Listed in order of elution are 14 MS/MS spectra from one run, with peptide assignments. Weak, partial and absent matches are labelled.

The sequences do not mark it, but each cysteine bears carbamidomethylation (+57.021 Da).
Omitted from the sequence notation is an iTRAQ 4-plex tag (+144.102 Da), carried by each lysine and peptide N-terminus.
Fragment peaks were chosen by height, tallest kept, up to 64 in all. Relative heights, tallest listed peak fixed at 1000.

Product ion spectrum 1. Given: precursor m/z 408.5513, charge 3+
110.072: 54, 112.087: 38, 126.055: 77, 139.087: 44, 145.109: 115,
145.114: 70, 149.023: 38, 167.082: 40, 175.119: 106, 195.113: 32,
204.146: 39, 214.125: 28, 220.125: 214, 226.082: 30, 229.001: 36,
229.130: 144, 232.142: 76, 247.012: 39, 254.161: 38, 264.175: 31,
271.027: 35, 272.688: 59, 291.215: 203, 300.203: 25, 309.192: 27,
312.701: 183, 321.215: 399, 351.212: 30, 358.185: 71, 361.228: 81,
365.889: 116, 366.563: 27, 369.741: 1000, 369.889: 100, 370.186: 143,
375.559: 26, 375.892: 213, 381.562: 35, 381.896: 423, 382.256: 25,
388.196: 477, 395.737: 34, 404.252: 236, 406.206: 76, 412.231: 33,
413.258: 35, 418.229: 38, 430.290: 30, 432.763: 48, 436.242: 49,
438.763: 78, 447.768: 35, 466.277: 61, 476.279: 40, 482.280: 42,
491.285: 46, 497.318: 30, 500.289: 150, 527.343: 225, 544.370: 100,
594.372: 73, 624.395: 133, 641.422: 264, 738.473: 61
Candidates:
  SSS(+79.97)PPPRK	85%
  SS(+79.97)SPPPRK	10%
The site of the modification is ambiguous.
Peak assignments (best match):
mz,ion
112.087,imm. R-NH3
145.109,cleaved tag
195.113,internal PP
204.146,a(1)
232.142,b(1)
254.161,internal PR
264.175,y(3)-NH3++
272.688,y(3)++
291.215,y(1)
312.701,y(4)-NH3++
321.215,y(4)++
351.212,internal PPR
361.228,y(5)-NH3++
369.741,y(5)++
375.892,precursor-H3PO4+++
388.196,b(3)-H3PO4
404.252,y(6)-H3PO4++
418.229,b(7)-H3PO4++
430.290,y(2)-NH3
447.768,y(7)-H3PO4++
527.343,y(3)-NH3
544.370,y(3)
624.395,y(4)-NH3
641.422,y(4)
738.473,y(5)

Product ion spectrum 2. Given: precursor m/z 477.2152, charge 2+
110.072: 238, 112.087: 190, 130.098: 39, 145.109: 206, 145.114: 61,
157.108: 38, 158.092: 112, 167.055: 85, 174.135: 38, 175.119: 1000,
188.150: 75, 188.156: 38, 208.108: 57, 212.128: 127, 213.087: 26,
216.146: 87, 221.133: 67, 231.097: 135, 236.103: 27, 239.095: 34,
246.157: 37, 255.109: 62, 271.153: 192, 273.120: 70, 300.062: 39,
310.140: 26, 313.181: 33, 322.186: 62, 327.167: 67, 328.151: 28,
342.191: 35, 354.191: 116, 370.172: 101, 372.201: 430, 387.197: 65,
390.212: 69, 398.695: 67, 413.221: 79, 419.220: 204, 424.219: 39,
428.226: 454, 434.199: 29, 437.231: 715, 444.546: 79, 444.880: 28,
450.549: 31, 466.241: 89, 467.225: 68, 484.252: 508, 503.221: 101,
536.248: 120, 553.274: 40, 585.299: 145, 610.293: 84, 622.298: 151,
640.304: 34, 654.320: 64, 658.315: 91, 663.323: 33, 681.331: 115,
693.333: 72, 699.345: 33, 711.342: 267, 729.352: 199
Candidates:
  ASS(+79.97)PPDR	95%
Peak assignments:
mz,ion
112.087,imm. R-NH3
145.109,cleaved tag
157.108,y(1)-H2O
158.092,y(1)-NH3
175.119,y(1)
188.150,a(1)
213.087,internal PD
216.146,b(1)
273.120,y(2)-NH3
310.140,internal PPD
370.172,y(3)-NH3
372.201,b(3)-H3PO4
387.197,y(3)
428.226,precursor-H3PO4++
466.241,y(4)-H2O
467.225,y(4)-NH3
484.252,y(4)
553.274,y(5)-H3PO4
640.304,y(6)-H3PO4
681.331,b(6)-H3PO4

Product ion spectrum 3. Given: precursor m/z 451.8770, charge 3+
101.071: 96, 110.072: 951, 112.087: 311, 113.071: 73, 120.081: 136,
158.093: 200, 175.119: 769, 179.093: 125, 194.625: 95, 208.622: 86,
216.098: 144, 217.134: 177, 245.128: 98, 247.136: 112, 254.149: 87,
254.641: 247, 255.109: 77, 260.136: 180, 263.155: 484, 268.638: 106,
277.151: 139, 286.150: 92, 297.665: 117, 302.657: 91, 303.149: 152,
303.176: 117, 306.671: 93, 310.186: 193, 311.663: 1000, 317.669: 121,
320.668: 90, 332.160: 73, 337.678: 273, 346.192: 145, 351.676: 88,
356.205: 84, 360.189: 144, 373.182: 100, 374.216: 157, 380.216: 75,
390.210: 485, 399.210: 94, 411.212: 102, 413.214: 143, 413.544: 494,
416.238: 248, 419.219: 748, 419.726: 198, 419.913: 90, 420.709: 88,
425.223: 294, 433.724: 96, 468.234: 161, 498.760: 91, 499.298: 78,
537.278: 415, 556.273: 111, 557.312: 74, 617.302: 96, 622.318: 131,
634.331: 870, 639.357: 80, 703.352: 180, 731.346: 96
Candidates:
  DRHS(+79.97)PFSQR	99%
Peak assignments:
mz,ion
101.071,imm. Q
110.072,imm. H
112.087,imm. R-NH3
120.081,imm. F
158.093,y(1)-NH3
175.119,y(1)
208.622,b(2)++
216.098,internal SQ
217.134,internal PF-CO
245.128,internal PF
260.136,b(1)
268.638,b(3)-NH3++
277.151,b(3)++
286.150,y(2)-NH3
303.176,y(2)
311.663,b(4)-H3PO4++
317.669,y(5)++
332.160,internal PFS
360.189,b(5)-H3PO4++
373.182,y(3)-NH3
390.210,y(3)
399.210,b(2)-NH3
416.238,b(2)
419.219,precursor-H3PO4+++
420.709,y(7)-H3PO4++
433.724,b(6)-H3PO4++
498.760,y(8)-H3PO4++
537.278,y(4)
617.302,y(5)-NH3
622.318,b(4)-H3PO4
634.331,y(5)
703.352,y(6)-H3PO4

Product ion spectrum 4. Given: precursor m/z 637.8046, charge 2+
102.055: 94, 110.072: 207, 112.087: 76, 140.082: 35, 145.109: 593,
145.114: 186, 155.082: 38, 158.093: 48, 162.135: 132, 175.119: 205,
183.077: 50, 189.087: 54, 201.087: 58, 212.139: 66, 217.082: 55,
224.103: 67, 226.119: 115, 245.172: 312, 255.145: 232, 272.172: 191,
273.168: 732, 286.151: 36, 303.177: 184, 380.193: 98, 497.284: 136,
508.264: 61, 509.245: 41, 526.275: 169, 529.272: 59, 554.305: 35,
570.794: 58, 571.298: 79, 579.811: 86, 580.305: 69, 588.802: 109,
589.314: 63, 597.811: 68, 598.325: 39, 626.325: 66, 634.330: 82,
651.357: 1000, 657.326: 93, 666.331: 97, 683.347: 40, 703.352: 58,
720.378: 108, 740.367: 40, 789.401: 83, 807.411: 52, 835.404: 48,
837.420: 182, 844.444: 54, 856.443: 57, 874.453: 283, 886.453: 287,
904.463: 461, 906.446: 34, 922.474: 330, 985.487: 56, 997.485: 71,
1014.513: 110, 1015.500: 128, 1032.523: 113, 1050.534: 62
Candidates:
  QPSS(+79.97)PGPQPR	95%
  QPS(+79.97)SPGPQPR	5%
The site of the modification is ambiguous.
Peak assignments (best match):
mz,ion
112.087,imm. R-NH3
145.109,cleaved tag
155.082,internal PG
158.093,y(1)-NH3
175.119,y(1)
226.119,internal PQ
245.172,a(1)
255.145,y(2)-NH3
272.172,y(2)
273.168,b(1)
380.193,internal PGPQ
497.284,y(4)
526.275,b(4)-H3PO4
554.305,y(5)
634.330,y(6)-NH3
651.357,y(6)
720.378,y(7)-H3PO4
807.411,y(8)-H3PO4
904.463,y(9)-H3PO4

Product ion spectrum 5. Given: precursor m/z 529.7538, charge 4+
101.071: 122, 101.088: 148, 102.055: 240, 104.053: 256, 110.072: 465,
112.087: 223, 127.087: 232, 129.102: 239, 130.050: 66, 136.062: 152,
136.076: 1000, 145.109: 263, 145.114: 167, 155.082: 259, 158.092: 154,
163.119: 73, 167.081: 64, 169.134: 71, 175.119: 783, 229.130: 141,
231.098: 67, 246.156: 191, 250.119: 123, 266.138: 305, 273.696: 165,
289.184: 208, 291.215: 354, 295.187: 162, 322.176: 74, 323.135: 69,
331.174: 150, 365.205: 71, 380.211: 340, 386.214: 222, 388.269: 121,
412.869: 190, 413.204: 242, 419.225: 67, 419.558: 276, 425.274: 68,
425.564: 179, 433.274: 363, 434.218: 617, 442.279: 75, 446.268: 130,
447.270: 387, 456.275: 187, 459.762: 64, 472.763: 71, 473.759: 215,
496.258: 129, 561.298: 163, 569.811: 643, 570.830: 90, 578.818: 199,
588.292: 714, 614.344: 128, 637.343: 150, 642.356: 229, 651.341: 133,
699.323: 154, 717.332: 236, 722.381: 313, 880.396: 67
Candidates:
  RGS(+79.97)KGHMNYEGPGMAR	99%
Peak assignments:
mz,ion
102.055,imm. E
104.053,imm. M
110.072,imm. H
112.087,imm. R-NH3
127.087,internal GP-CO
136.076,imm. Y
145.109,cleaved tag
155.082,internal GP
158.092,y(1)-NH3
175.119,y(1)
229.130,y(2)-NH3
246.156,y(2)
266.138,y(5)++
331.174,b(6)+++
412.869,b(8)+++
413.204,b(8)+++ isotope
434.218,y(4)
447.270,b(6)-H3PO4++
496.258,b(6)++
569.811,b(8)-H3PO4++
588.292,y(6)
651.341,b(9)-H3PO4++
699.323,y(7)-H2O
717.332,y(7)
880.396,y(8)

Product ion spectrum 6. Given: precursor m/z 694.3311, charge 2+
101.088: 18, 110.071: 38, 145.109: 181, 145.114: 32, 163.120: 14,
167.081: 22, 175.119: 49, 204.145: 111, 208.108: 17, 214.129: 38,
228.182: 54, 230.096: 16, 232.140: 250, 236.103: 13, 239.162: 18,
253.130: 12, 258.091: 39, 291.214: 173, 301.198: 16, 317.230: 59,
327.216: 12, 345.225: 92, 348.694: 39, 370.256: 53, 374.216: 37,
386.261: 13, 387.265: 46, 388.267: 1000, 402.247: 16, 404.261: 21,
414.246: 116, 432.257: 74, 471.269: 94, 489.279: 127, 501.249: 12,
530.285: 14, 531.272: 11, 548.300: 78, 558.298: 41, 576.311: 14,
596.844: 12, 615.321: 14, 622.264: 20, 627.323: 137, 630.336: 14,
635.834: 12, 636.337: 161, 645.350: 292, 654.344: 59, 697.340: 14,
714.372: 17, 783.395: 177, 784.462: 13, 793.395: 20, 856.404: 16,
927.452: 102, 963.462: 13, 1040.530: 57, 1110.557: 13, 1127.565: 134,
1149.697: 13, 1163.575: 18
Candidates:
  SLSGSS(+79.97)PCPK	98%
Peak assignments:
mz,ion
145.109,cleaved tag
204.145,a(1)
230.096,internal PC-CO
232.140,b(1)
258.091,internal PC
291.214,y(1)
317.230,a(2)
327.216,b(2)-H2O
345.225,b(2)
370.256,y(2)-H2O
388.267,y(2)
404.261,a(3)
414.246,b(3)-H2O
432.257,b(3)
471.269,b(4)-H2O
489.279,b(4)
530.285,y(3)-H2O
531.272,y(3)-NH3
548.300,y(3)
558.298,b(5)-H2O
576.311,b(5)
645.350,y(4)
714.372,y(5)-H3PO4

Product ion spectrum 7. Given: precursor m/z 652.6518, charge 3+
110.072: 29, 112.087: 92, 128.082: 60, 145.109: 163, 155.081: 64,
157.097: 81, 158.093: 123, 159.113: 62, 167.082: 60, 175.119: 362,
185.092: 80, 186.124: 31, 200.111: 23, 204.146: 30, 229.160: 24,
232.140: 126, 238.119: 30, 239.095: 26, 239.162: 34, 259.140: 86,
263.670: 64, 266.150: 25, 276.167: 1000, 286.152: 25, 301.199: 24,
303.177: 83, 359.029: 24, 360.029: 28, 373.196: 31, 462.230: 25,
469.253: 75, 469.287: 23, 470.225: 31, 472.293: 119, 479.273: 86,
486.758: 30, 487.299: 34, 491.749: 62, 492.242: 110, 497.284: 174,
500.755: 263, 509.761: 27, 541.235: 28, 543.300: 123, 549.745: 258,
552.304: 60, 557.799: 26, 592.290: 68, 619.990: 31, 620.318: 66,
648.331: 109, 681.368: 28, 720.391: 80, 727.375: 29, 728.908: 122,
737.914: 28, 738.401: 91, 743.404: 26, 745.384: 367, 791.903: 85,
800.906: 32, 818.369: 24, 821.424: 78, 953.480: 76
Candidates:
  RRS(+79.97)ESSGNLPSVADTR	65%
  RRSESS(+79.97)GNLPSVADTR	20%
  RRSES(+79.97)SGNLPSVADTR	15%
The site of the modification is ambiguous.
Peak assignments (best match):
mz,ion
112.087,imm. R-NH3
145.109,cleaved tag
157.097,internal PS-CO
158.093,y(1)-NH3
167.082,internal PS-H2O
175.119,y(1)
185.092,internal PS
229.160,b(2)++
259.140,y(2)-NH3
263.670,b(3)-H3PO4++
276.167,y(2)
373.196,y(7)++
462.230,y(4)
470.225,internal PSVAD
486.758,y(9)++
500.755,b(8)-H3PO4++
541.235,b(8)-NH3++
549.745,b(8)++
619.990,precursor-H3PO4+++
648.331,y(6)
727.375,y(7)-H2O
745.384,y(7)
791.903,b(14)-H3PO4++

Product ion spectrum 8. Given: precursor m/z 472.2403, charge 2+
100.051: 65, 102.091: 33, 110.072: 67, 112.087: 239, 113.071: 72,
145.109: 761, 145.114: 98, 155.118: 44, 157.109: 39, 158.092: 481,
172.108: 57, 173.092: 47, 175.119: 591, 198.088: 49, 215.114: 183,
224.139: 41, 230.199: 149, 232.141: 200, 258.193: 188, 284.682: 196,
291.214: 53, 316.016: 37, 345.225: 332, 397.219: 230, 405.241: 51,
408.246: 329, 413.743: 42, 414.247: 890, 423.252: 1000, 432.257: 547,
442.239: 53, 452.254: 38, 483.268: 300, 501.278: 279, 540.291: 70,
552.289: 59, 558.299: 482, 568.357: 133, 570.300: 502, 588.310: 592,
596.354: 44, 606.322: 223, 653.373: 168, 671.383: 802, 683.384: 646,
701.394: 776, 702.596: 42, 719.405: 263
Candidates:
  LSS(+79.97)SLGR	55%
  LSS(+79.97)SGLR	25%
  LS(+79.97)SSLGR	10%
Peak assignments (best match):
mz,ion
112.087,imm. R-NH3
145.109,cleaved tag
157.109,y(1)-H2O
158.092,y(1)-NH3
175.119,y(1)
215.114,y(2)-NH3
230.199,a(1)
232.141,y(2)
258.193,b(1)
345.225,b(2)
414.247,b(3)-H3PO4
423.252,precursor-H3PO4++
432.257,y(4)
501.278,b(4)-H3PO4
588.310,y(6)-H3PO4
671.383,b(6)-H3PO4

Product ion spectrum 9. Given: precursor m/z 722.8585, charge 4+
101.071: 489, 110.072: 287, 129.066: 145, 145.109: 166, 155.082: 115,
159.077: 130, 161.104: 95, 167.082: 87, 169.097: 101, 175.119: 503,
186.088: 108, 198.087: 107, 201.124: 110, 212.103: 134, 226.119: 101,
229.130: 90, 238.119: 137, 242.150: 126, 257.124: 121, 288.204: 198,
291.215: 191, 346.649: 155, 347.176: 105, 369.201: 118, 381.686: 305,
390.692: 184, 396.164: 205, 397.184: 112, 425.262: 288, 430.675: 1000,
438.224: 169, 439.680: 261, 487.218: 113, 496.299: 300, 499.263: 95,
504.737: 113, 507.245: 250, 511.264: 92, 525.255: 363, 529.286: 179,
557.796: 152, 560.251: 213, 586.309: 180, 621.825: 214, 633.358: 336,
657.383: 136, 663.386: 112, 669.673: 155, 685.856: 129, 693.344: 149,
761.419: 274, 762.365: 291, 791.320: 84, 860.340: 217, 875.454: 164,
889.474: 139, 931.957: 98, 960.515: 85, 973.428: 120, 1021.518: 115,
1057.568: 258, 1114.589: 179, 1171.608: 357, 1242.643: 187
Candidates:
  SHS(+79.97)SPASLQLGTGAGAAGGPAQQHAHLR	50%
  SHSS(+79.97)PASLQLGTGAGAAGGPAQQHAHLR	50%
The site of the modification is ambiguous.
Peak assignments (best match):
mz,ion
101.071,imm. Q
110.072,imm. H
129.066,internal GA
145.109,cleaved tag
155.082,internal GP
159.077,internal AS
169.097,internal PA
175.119,y(1)
186.088,internal GAG
201.124,internal SL
212.103,internal GGP
226.119,internal GPA
229.130,internal QQ-CO
242.150,internal LQ
257.124,internal QQ
288.204,y(2)
347.176,b(6)-H3PO4++
369.201,b(2)
390.692,b(7)-H3PO4++
396.164,b(6)++
425.262,y(3)
430.675,b(7)-H2O++
438.224,b(3)-H3PO4
439.680,b(7)++
487.218,b(8)-H2O++
496.299,y(4)
511.264,b(9)-H3PO4++
525.255,b(4)-H3PO4
529.286,y(9)++
557.796,y(10)++
560.251,b(9)++
586.309,y(11)++
621.825,y(12)++
633.358,y(5)
685.856,y(14)++
693.344,b(6)-H3PO4
761.419,y(6)
791.320,b(6)
860.340,b(7)-H2O
889.474,y(7)
960.515,y(8)
973.428,b(8)-H2O
1021.518,b(9)-H3PO4
1057.568,y(9)
1114.589,y(10)
1171.608,y(11)
1242.643,y(12)

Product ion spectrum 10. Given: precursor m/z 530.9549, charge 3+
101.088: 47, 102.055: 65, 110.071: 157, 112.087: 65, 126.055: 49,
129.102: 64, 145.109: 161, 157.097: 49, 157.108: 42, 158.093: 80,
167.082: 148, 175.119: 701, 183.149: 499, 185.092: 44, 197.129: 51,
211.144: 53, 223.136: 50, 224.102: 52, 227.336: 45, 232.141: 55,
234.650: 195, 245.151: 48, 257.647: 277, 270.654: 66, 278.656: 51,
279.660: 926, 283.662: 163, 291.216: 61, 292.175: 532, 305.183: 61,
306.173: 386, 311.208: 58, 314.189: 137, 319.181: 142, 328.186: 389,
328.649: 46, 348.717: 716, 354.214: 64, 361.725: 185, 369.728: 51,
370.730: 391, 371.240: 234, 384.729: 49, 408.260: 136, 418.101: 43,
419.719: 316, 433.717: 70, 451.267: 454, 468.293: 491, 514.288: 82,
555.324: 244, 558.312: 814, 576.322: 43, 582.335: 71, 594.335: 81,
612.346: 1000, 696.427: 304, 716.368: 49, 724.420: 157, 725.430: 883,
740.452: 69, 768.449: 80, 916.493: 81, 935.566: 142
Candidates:
  RSTS(+79.97)PIIGSPPVR	95%
Peak assignments:
mz,ion
112.087,imm. R-NH3
145.109,cleaved tag
157.097,internal SP-CO
157.108,y(1)-H2O
158.093,y(1)-NH3
167.082,internal SP-H2O
175.119,y(1)
183.149,internal PI-CO
185.092,internal SP
197.129,internal PV
211.144,internal PI
234.650,y(4)++
245.151,b(3)++
279.660,b(4)-H3PO4++
328.186,b(5)-H3PO4++
328.649,b(4)++
354.214,y(3)-NH3
371.240,y(3)
384.729,b(6)-H3PO4++
433.717,b(6)++
451.267,y(4)-NH3
468.293,y(4)
555.324,y(5)
558.312,b(4)-H3PO4
594.335,y(6)-H2O
612.346,y(6)
725.430,y(7)
768.449,b(6)-H3PO4
935.566,y(9)

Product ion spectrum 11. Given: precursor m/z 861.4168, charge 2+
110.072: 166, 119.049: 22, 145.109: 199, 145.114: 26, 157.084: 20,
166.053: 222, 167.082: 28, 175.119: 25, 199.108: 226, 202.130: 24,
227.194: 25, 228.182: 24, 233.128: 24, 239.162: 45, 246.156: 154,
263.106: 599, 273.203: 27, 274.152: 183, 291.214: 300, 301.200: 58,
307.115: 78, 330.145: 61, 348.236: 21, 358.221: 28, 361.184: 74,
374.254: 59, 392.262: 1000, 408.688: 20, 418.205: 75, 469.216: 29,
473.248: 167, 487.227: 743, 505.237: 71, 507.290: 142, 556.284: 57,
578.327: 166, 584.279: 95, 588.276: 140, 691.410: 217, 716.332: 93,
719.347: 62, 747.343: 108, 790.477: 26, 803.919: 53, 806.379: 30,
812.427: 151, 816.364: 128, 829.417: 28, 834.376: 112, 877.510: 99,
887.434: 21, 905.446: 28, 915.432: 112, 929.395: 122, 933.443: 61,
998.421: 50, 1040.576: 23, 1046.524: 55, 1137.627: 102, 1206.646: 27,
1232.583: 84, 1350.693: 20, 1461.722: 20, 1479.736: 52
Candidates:
  ESGS(+79.97)PYSVLADTK	99%
Peak assignments:
mz,ion
145.109,cleaved tag
246.156,a(1)
273.203,y(1)-H2O
274.152,b(1)
291.214,y(1)
361.184,b(2)
374.254,y(2)-H2O
392.262,y(2)
418.205,b(3)
487.227,b(4)-H3PO4
507.290,y(3)
578.327,y(4)
584.279,b(5)-H3PO4
691.410,y(5)
716.332,y(12)-NH3++
747.343,b(6)-H3PO4
790.477,y(6)
812.427,precursor-H3PO4++
834.376,b(7)-H3PO4
877.510,y(7)
933.443,b(8)-H3PO4
1040.576,y(8)
1046.524,b(9)-H3PO4
1137.627,y(9)
1206.646,y(10)-H3PO4
1232.583,b(11)-H3PO4
1350.693,y(12)-H3PO4

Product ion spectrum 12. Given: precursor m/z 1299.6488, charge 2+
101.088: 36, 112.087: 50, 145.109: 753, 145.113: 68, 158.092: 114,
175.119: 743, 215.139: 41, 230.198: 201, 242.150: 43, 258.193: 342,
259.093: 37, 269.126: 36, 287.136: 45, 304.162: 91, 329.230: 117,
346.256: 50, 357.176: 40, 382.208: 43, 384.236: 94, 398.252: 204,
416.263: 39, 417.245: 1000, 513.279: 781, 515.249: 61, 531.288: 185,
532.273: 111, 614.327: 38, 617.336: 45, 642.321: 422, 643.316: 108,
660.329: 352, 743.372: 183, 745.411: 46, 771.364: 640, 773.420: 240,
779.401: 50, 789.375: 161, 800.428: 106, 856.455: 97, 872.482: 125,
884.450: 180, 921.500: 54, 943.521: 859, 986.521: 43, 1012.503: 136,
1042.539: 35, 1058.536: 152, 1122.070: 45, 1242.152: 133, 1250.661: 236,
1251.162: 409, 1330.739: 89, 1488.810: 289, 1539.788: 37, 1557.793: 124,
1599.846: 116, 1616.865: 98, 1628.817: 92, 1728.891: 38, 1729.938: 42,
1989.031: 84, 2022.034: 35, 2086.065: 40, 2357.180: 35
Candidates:
  IAS(+79.97)DEEIQGTKDAVIQDLER	99%
Peak assignments:
mz,ion
112.087,imm. R-NH3
145.109,cleaved tag
158.092,y(1)-NH3
175.119,y(1)
230.198,a(1)
242.150,internal IQ
258.193,b(1)
259.093,internal EE
287.136,y(2)-NH3
304.162,y(2)
329.230,b(2)
357.176,internal IQD
398.252,b(3)-H3PO4
417.245,y(3)
513.279,b(4)-H3PO4
515.249,y(4)-NH3
532.273,y(4)
642.321,b(5)-H3PO4
660.329,y(5)
771.364,b(6)-H3PO4
773.420,y(6)
779.401,b(12)-H3PO4++
800.428,y(13)-NH3++
872.482,y(7)
884.450,b(7)-H3PO4
943.521,y(8)
1012.503,b(8)-H3PO4
1042.539,b(17)-H3PO4++
1122.070,y(19)-H3PO4++
1250.661,precursor-H3PO4++
1251.162,precursor-H3PO4++ isotope
1330.739,y(10)
1488.810,y(12)
1557.793,b(12)-H3PO4
1599.846,y(13)-NH3
1616.865,y(13)

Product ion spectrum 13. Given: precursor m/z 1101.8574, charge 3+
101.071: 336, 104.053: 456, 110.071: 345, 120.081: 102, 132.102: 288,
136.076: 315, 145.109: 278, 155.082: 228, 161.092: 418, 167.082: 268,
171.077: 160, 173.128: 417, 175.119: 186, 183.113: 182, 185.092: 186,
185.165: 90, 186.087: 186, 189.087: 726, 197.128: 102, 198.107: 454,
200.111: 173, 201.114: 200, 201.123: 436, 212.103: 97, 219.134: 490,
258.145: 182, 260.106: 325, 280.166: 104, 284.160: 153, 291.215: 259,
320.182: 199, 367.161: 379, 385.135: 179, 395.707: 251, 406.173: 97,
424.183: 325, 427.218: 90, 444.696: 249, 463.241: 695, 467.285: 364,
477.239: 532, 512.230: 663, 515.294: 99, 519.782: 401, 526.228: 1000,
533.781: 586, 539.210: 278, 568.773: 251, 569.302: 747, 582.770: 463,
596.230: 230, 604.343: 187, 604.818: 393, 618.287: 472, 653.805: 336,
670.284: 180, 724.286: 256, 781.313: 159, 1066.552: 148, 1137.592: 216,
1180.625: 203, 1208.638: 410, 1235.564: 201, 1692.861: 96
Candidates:
  RPS(+79.97)HEGYLAAPSLEGPGPDGDGQMQLVTSL	90%
Peak assignments:
mz,ion
101.071,imm. Q
104.053,imm. M
110.071,imm. H
132.102,y(1)
136.076,imm. Y
145.109,cleaved tag
155.082,internal GP
161.092,internal TS-CO
167.082,internal PS-H2O
171.077,internal TS-H2O
185.092,internal PS
186.087,internal GQ
189.087,internal TS
201.123,y(2)-H2O
212.103,internal GPG
219.134,y(2)
260.106,internal QM
320.182,y(3)
367.161,internal PGPD
385.135,internal PDGD
395.707,b(6)-H3PO4++
424.183,internal PGPDG
427.218,internal PSLE
444.696,b(6)++
467.285,b(3)-H3PO4
477.239,b(7)-H3PO4++
526.228,b(7)++
533.781,b(8)-H3PO4++
539.210,internal PGPDGD
569.302,b(9)-H3PO4++
582.770,b(8)++
604.343,b(4)-H3PO4
604.818,b(10)-H3PO4++
618.287,b(9)++
653.805,b(10)++
1066.552,b(8)-H3PO4
1137.592,b(9)-H3PO4
1208.638,b(10)-H3PO4
1235.564,b(9)

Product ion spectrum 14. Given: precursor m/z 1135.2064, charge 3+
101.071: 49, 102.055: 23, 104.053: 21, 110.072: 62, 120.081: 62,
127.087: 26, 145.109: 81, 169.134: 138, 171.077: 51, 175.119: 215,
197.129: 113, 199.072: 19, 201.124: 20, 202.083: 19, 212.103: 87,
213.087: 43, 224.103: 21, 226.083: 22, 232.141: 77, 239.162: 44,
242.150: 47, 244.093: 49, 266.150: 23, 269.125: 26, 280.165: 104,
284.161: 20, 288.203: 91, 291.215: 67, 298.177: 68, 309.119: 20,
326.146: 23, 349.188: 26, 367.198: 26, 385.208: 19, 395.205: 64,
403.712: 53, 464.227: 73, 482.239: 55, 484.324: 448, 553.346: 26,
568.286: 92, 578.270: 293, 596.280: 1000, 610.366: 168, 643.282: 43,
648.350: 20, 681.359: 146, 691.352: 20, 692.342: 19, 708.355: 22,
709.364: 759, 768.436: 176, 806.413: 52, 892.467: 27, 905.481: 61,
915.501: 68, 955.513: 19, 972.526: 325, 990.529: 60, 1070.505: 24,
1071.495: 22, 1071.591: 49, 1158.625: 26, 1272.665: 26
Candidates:
  SYSNIPVTSLQGMNEGPNNSVGFSAGS(+79.97)PVLR	99%
Peak assignments:
mz,ion
101.071,imm. Q
102.055,imm. E
104.053,imm. M
120.081,imm. F
145.109,cleaved tag
169.134,internal PV-CO
175.119,y(1)
197.129,internal PV
201.124,internal VT
202.083,internal SN
212.103,internal PN
226.083,internal NE-H2O
232.141,b(1)
242.150,internal LQ
244.093,internal NE
269.125,internal GPN
280.165,internal PVT-H2O
288.203,y(2)
298.177,internal PVT
326.146,internal PNN
385.208,internal PVTS
395.205,b(2)
464.227,b(3)-H2O
482.239,b(3)
484.324,y(4)
553.346,y(5)-H3PO4
568.286,a(4)
578.270,b(4)-H2O
596.280,b(4)
610.366,y(6)-H3PO4
691.352,b(5)-H2O
692.342,b(5)-NH3
709.364,b(5)
768.436,y(8)-H3PO4
806.413,b(6)
905.481,b(7)
915.501,y(9)-H3PO4
972.526,y(10)-H3PO4
1070.505,y(10)
1071.591,y(11)-H3PO4
1158.625,y(12)-H3PO4
1272.665,y(13)-H3PO4

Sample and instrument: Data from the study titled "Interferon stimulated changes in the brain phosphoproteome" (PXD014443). The sample comes from Mus musculus. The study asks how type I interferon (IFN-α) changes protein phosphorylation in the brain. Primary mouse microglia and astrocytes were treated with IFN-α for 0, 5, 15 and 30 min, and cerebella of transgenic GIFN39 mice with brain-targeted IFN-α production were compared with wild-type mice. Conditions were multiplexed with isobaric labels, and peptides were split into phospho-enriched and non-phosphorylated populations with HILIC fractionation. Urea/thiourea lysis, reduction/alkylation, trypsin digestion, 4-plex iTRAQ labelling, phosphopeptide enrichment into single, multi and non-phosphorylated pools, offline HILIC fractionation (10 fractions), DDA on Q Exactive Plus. Conditions of this sample: material: primary astrocytes; extract: singly phosphorylated peptides; fraction: 2. Proteins were digested with trypsin.